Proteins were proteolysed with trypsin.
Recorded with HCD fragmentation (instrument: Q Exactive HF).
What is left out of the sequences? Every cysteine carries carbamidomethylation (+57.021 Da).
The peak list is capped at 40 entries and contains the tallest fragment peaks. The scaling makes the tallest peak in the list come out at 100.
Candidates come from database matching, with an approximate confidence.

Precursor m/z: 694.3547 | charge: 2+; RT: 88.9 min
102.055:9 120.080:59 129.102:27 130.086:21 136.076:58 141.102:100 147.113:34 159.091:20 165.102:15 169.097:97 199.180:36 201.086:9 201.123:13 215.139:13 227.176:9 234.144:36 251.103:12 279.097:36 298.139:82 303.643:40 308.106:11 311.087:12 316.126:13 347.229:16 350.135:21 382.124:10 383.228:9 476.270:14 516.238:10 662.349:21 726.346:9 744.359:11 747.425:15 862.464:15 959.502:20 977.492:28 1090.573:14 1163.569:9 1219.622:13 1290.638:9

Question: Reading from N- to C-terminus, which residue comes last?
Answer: Lysine [K].

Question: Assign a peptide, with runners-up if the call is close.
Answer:
  PAEIDSLWEISK - confident

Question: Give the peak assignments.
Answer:
141.102 → a2+
169.097 → b2+
298.139 → b3+
234.144 → y2+
147.113 → y1+
977.492 → y8+
129.102 → y1-H2O+
662.349 → y5+
130.086 → y1-NH3+
159.091 → W immonium
347.229 → y3+
862.464 → y7+
476.270 → y4+
1090.573 → y9+
316.126 → WE internal
201.123 → SL internal
1219.622 → y10+
102.055 → E immonium
201.086 → AE internal

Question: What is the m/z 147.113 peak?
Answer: mz=147.113; ion=y1+; description=the last residue (K), charge 1+

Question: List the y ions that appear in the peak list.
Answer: y1, y2, y3, y4, y5, y7, y8, y9 and y10.